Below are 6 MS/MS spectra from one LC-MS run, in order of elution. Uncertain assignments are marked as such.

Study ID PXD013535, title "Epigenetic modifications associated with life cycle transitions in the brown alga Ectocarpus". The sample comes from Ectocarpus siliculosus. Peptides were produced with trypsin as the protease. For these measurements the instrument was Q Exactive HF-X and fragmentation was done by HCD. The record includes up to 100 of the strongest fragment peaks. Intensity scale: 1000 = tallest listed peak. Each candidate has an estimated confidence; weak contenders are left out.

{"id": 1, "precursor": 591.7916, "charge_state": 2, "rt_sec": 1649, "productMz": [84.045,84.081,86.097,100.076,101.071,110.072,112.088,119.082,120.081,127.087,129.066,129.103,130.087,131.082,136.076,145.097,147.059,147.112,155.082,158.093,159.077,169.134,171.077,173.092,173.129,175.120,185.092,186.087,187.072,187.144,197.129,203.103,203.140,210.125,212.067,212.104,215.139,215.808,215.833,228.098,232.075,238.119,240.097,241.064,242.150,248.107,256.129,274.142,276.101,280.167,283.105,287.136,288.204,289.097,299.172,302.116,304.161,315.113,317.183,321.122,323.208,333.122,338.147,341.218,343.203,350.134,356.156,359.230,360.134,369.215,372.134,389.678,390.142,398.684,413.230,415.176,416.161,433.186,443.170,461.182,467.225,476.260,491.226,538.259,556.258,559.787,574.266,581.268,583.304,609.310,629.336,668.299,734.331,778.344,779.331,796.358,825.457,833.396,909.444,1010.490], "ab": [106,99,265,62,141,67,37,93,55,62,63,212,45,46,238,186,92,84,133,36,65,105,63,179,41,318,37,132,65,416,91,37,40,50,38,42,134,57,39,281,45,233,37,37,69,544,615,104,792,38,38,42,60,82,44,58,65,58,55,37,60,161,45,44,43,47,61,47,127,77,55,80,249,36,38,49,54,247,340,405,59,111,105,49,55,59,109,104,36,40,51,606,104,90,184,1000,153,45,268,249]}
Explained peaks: 175.120 is y1 | 304.161 is y2 | 467.225 is y3 | 581.268 is y4 | 668.299 is y5 | 796.358 is y6 | 398.684 is y6^2 | 909.444 is y7 | 1010.490 is y8 | 173.092 is b2 | 274.142 is b3 | 158.093 is y1-17 | 287.136 is y2-17 | 778.344 is y6-18 | 779.331 is y6-17 | 389.678 is y6-18^2 | 155.082 is b2-18 | 256.129 is b3-18 | 369.215 is b4-18 | 145.097 is a2 | 84.045 is imm E-18 | 86.097 is imm L/I | 101.071 is imm Q | 112.088 is imm R-17 | 136.076 is imm Y
Peptide candidates: {"ATTIQSNYER": "very high"}
Intensity explained: 40%
Bond coverage: 8 of 9
Protein: Manganese stabilising protein (PsbO, D8LG03)
Location: 182-191

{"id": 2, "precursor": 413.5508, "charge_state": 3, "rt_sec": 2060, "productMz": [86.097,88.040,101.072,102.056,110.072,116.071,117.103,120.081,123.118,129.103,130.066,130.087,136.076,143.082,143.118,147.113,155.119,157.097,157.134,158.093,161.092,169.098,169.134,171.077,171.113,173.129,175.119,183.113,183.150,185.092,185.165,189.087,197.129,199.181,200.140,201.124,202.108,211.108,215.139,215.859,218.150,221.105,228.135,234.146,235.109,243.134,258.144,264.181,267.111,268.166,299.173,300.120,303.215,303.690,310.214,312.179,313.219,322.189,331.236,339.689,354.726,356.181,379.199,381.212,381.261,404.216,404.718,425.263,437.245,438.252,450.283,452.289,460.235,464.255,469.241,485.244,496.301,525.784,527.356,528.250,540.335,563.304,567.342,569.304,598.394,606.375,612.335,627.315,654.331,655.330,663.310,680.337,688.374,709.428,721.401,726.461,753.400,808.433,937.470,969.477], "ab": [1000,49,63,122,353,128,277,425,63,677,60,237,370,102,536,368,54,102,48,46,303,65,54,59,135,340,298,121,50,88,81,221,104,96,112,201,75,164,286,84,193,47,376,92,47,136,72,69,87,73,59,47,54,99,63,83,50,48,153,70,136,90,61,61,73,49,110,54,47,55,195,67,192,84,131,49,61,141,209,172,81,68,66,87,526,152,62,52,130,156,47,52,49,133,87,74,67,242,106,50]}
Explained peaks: 175.119 is y1 | 312.179 is y2 | 425.263 is y3 | 496.301 is y4 | 567.342 is y5 | 753.400 is y7 | 969.477 is y9 | 485.244 is y9^2 | 356.181 is y10^3 | 171.113 is b2 | 268.166 is b3 | 158.093 is y1-17 | 339.689 is y6-18^2 | 143.118 is a2 | 322.189 is internal ALH | 86.097 is imm L/I | 102.056 is imm E | 110.072 is imm H
Peptide candidates: {"GLPSEGEAALHR with an M+2 precursor": "high"}
Intensity explained: 22%
Bond coverage: 8 of 11
Protein: Uncharacterized protein (Esi_0176_0004, D8LGP9)
Location: 434-445

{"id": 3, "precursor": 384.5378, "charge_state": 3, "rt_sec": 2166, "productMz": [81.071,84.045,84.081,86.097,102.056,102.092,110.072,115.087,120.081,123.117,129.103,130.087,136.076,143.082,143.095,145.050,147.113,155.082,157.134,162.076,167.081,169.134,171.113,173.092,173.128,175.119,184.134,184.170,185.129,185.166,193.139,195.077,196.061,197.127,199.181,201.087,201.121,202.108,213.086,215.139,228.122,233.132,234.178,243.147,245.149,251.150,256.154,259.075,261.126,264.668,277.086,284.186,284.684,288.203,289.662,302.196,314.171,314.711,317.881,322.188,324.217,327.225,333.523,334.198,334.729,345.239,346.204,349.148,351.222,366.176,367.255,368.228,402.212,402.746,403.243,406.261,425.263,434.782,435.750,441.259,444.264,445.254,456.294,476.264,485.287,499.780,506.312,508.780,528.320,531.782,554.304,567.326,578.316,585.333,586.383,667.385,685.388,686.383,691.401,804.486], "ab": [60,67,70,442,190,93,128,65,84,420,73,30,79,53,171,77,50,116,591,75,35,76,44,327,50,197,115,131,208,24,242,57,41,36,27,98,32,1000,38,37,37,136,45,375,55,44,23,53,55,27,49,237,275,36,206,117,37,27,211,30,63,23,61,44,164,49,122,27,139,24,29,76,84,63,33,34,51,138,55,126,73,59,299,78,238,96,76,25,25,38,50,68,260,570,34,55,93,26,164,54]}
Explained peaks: 175.119 is y1 | 441.259 is y3 | 578.316 is y4 | 289.662 is y4^2 | 691.401 is y5 | 346.204 is y5^2 | 804.486 is y6 | 402.746 is y6^2 | 476.264 is y7^2 | 201.087 is b2 | 444.264 is y7-64^2 | 531.782 is y8-18^2 | 173.092 is a2 | 84.045 is imm E-18 | 86.097 is imm L/I | 102.056 is imm E | 110.072 is imm H
Peptide candidates: {"AEM(+15.99)ILHLH(+15.99)R": "low", "AEM(+15.99)ILH(+15.99)LHR": "very low"}

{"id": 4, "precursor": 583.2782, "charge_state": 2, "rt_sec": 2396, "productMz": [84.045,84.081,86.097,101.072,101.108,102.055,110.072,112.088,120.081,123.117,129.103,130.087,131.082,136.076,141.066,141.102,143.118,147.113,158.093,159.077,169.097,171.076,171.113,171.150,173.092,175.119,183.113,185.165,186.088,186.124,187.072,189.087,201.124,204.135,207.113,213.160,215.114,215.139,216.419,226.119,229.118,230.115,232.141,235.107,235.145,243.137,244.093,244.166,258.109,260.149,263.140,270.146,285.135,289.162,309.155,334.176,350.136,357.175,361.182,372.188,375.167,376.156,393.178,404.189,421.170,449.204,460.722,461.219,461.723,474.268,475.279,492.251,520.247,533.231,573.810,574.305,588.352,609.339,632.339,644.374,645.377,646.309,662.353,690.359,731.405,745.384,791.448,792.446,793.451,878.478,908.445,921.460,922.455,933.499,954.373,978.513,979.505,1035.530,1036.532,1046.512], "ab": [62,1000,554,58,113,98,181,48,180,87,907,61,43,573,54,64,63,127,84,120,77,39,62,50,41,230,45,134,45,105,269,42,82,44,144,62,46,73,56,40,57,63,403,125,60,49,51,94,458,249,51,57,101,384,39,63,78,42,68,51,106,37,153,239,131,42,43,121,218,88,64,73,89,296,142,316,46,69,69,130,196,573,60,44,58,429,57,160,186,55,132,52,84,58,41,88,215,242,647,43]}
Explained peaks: 175.119 is y1 | 232.141 is y2 | 289.162 is y3 | 404.189 is y4 | 533.231 is y5 | 745.384 is y7 | 908.445 is y8 | 187.072 is b2 | 258.109 is b3 | 421.170 is b4 | 158.093 is y1-17 | 215.114 is y2-17 | 159.077 is a2 | 230.115 is a3 | 393.178 is a4 | 334.176 is internal AYV | 350.136 is internal DAY | 449.204 is internal DAYV | 84.045 is imm E-18 | 86.097 is imm L/I | 102.055 is imm E | 112.088 is imm R-17 | 136.076 is imm Y
Peptide candidates: {"ADAYVIEN(+0.98)GGR": "very high"}
Intensity explained: 34%
Bond coverage: 8 of 10
Protein: HAD-like protein (Esi_0180_0054, D7FNV9)
Location: 97-107

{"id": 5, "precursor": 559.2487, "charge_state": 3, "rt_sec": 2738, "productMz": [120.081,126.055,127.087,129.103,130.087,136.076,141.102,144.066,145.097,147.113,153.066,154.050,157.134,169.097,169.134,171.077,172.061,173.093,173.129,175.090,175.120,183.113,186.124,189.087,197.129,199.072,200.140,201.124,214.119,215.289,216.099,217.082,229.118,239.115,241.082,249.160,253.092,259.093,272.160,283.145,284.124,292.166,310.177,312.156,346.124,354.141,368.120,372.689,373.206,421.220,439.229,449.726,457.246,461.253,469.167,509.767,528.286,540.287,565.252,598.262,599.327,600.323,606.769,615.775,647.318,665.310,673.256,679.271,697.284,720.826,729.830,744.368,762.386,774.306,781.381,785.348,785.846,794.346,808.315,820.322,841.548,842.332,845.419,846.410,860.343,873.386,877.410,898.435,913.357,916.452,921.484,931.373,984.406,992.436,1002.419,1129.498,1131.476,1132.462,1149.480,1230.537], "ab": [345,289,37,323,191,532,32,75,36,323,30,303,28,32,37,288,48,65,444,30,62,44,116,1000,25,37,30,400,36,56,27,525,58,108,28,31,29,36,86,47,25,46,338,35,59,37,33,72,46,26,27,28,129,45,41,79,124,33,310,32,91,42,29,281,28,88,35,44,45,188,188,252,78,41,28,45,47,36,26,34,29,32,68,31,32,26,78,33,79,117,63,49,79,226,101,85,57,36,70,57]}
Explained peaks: 147.113 is y1 | 310.177 is y2 | 457.246 is y3 | 528.286 is y4 | 599.327 is y5 | 762.386 is y6 | 877.410 is y7 | 992.436 is y8 | 1129.498 is y9 | 565.252 is y9^2 | 1230.537 is y10 | 615.775 is y10^2 | 665.310 is y11^2 | 729.830 is y12^2 | 794.346 is y13^2 | 217.082 is b2 | 346.124 is b3 | 913.357 is b8 | 129.103 is y1-18 | 130.087 is y1-17 | 292.166 is y2-18 | 606.769 is y10-18^2 | 720.826 is y12-18^2 | 785.348 is y13-18^2 | 785.846 is y13-17^2 | 199.072 is b2-18 | 189.087 is a2 | 173.129 is internal VT-28 | 183.113 is internal VT-18 | 201.124 is internal VT | 229.118 is internal EV | 239.115 is internal TH | 241.082 is internal EE-18 | 253.092 is internal HD | 259.093 is internal EE | 354.141 is internal THD | 368.120 is internal HDD | 469.167 is internal THDD | 120.081 is imm F | 136.076 is imm Y
Peptide candidates: {"SEEVTHDDYAAFYK with an M+1 precursor": "very high"}
Intensity explained: 66%
Bond coverage: 13 of 13
Protein: Heat shock protein 90 (HSP2, D7FJU9)
Location: 282-295

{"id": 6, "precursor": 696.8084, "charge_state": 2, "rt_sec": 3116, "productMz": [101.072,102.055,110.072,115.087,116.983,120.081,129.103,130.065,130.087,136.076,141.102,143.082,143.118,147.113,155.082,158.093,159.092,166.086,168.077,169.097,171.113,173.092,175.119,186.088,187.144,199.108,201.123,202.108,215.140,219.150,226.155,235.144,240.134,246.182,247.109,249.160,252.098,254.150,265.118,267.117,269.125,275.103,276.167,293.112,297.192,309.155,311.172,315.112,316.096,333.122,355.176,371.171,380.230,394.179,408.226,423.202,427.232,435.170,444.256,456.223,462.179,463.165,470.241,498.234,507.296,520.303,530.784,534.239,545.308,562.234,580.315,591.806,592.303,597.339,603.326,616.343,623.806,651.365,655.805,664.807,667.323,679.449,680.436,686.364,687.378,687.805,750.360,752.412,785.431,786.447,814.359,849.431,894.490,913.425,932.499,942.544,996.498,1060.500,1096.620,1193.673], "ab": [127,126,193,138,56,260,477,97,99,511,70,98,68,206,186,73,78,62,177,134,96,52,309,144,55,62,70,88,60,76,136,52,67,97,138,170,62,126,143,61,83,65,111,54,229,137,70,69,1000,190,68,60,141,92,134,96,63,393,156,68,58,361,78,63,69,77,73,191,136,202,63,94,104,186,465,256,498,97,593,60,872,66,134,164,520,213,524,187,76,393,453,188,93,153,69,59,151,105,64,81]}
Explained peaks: 175.119 is y1 | 276.167 is y2 | 814.359 is y6 | 913.425 is y7 | 1060.500 is y8 | 186.088 is b2 | 333.122 is b3 | 168.077 is b2-18 | 269.125 is b3-64 | 315.112 is b3-18 | 316.096 is b3-17 | 462.179 is b4-18 | 463.165 is b4-17 | 562.234 is b5-17 | 101.072 is a1 | 158.093 is a2 | 664.807 is precursor-64^2 | 687.805 is precursor-18^2 | 394.179 is internal M(+15.99)FV | 120.081 is imm F
Peptide candidates: {"QGM(+15.99)FVMPFM(+31.99)TR": "low", "QGM(+15.99)FVM(+31.99)PFMTR": "low"}
Protein: Photosystem II CP47 reaction center protein (psbB, D1J718)
Location: 58-68